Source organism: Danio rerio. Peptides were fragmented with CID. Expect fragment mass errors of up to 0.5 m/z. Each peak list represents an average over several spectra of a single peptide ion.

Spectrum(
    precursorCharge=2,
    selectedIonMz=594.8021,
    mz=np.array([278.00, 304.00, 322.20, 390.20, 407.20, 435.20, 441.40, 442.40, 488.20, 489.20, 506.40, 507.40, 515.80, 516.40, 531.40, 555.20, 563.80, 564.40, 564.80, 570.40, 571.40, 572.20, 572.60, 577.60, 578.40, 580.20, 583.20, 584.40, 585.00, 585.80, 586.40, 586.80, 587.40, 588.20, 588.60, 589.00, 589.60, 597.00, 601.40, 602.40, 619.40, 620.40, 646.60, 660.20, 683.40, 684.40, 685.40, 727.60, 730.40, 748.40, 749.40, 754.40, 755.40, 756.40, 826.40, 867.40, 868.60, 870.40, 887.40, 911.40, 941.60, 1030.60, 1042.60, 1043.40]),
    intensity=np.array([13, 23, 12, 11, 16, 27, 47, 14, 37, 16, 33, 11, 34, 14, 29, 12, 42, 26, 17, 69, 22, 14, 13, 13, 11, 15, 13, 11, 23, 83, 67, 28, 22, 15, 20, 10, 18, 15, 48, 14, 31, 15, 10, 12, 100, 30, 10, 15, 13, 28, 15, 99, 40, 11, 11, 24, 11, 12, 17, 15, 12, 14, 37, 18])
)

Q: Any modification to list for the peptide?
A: Modifications to report: none.

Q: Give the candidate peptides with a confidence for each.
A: GTYLALEYMK
Match confidence: firm

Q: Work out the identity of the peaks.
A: b3 at 322.20, a4 at 407.20, b4 at 435.20, y3 at 441.40, y3 iso1 at 442.40, b5 at 506.40, b5 iso1 at 507.40, y8 2+ at 515.80, y4 at 570.40, y4 iso1 at 571.40, prec-H2O 2+ at 585.80, b6-H2O at 601.40, b6-H2O iso1 at 602.40, b6 at 619.40, b6 iso1 at 620.40, y5 at 683.40, y5 iso1 at 684.40, b7-H2O at 730.40, b7 at 748.40, b7 iso1 at 749.40, y6 at 754.40, y6 iso1 at 755.40, y7 at 867.40, y7 iso1 at 868.60, b8 at 911.40, y8 at 1030.60, b9 at 1042.60, b9 iso1 at 1043.40

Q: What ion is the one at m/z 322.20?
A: m/z 322.20 is due to b3, that is, the first 3 residues (GTY), charge 1+.